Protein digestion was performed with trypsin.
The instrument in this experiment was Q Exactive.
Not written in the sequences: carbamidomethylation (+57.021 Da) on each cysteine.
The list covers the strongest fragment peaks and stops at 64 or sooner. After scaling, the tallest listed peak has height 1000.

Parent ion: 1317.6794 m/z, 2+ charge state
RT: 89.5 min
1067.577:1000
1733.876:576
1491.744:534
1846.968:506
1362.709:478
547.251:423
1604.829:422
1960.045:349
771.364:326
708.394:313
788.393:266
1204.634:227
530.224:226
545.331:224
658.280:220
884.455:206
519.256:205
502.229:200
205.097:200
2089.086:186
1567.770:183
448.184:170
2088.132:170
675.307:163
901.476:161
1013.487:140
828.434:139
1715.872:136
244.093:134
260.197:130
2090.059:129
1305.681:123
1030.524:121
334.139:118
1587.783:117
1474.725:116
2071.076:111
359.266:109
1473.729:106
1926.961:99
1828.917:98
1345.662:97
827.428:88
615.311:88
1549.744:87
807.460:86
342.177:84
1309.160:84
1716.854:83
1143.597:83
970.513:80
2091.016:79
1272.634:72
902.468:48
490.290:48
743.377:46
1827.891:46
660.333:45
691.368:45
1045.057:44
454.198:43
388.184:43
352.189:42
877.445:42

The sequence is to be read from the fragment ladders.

Taking the precursor at m/z 1317.6794 with its charge of 2+, we get a neutral mass of 2633.344 Da.

y ladder as read from the C-terminus, with water plus a proton (19.018) as the base:
y2 260.197: +241.179 = a gap that fits K + L/I (order open)
y3 359.266: +99.069 = V
y ion 545.331: +186.065 = a gap that fits W, or A + D, or E + G (order open)
y ion 708.394: +163.063 = Y
y ion 807.460: +99.066 = V
y ion 1067.577: +260.117 = a gap that fits L/I + M(+15.99), or P + Y (order open)
y ion 1204.634: +137.057 = H
y ion 1305.681: +101.047 = T
y ion 1362.709: +57.028 = G
y ion 1491.744: +129.035 = E
y ion 1604.829: +113.085 = L/I
y ion 1733.876: +129.047 = E
y ion 1846.968: +113.092 = L/I
y ion 1960.045: +113.077 = L/I
MH+ - last y ion: 674.31 = an unread stretch

b series, N-terminal residue first, counted from a proton (1.007):
b2 205.097: +204.090 = a gap that fits F + G (order open)
b3 334.139: +129.042 = E
b4 448.184: +114.045 = N
b5 547.251: +99.067 = V
b6 675.307: +128.056 = Q
b7 788.393: +113.086 = L/I
b8 901.476: +113.083 = L/I
b9 1030.524: +129.048 = E
b10 1143.597: +113.073 = L/I
b11 1272.634: +129.037 = E
b ion 1567.770: +295.136 = an unread stretch
b ion 1827.891: +260.121 = a gap that fits L/I + M(+15.99), or P + Y (order open)
b ion 1926.961: +99.070 = V

Sequence with mass gaps: [gap 204.090]ENVQLLELEGTH[gap 260.121]VY[gap 186.065]V[gap 241.179]. L is written for L/I.

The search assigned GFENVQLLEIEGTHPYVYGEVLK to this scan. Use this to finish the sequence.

204.090 Da is GF, whose residues add up to 204.090.
260.121 Da is PY, whose residues add up to 260.116.
186.065 Da is GE, whose residues add up to 186.064.
241.179 Da is LK, whose residues add up to 241.179.
The whole peptide comes to 2633.338 Da, against 2633.344 measured.

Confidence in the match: firm
What each peak is:
| m/z | ion |
|---|---|
| 205.097 | b2 |
| 244.093 | EN internal |
| 260.197 | y2 |
| 334.139 | b3 |
| 342.177 | NVQ internal |
| 359.266 | y3 |
| 448.184 | b4 |
| 519.256 | a5 |
| 530.224 | b5-NH3 |
| 545.331 | y5 |
| 547.251 | b5 |
| 658.280 | b6-NH3 |
| 675.307 | b6 |
| 691.368 | y6-NH3 |
| 708.394 | y6 |
| 771.364 | b7-NH3 |
| 788.393 | b7 |
| 807.460 | y7 |
| 884.455 | b8-NH3 |
| 901.476 | b8 |
| 1013.487 | b9-NH3 |
| 1030.524 | b9 |
| 1067.577 | y9 |
| 1143.597 | b10 |
| 1204.634 | y10 |
| 1272.634 | b11 |
| 1305.681 | y11 |
| 1309.160 | precursor-NH3^2+ |
| 1362.709 | y12 |
| 1473.729 | y13-H2O |
| 1474.725 | y13-NH3 |
| 1491.744 | y13 |
| 1567.770 | b14 |
| 1604.829 | y14 |
| 1715.872 | y15-H2O |
| 1716.854 | y15-NH3 |
| 1733.876 | y15 |
| 1827.891 | b16 |
| 1846.968 | y16 |
| 1926.961 | b17 |
| 1960.045 | y17 |
| 2071.076 | y18-NH3 |